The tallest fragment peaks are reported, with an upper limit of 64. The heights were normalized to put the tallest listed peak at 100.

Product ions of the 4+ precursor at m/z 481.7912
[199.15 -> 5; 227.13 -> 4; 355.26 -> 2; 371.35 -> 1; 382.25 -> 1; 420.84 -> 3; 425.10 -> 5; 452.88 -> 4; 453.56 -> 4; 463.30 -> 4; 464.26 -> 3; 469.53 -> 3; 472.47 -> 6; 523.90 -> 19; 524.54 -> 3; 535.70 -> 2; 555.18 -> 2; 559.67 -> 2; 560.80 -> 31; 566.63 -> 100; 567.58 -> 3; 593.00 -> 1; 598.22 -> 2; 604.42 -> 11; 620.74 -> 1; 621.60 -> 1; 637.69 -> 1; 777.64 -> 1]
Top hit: IIQALK(+8.01)DQADK(+8.01)VTLVSR(+10.01) (moderate, 75%)
Observed mass: 1923.136 Da
Peaks accounted for: 566.63 y15^3+, 560.80 y15-18^3+, 523.90 y14^3+, 604.42 y16^3+, 199.15 a2, 227.13 b2, 355.26 b3

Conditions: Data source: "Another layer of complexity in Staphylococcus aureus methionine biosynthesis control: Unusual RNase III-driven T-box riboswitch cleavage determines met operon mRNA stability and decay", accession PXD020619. The sample originates from Staphylococcus aureus subsp. aureus str. Newman. Conditions of this sample: strain: Newman; material: cells; medium: chemically defined medium without methionine; treatment: methionine addition after methionine deprivation; dose: 10 mM methionine. The protease used was trypsin. Fragments were measured at unit resolution, so match them within 0.5 m/z.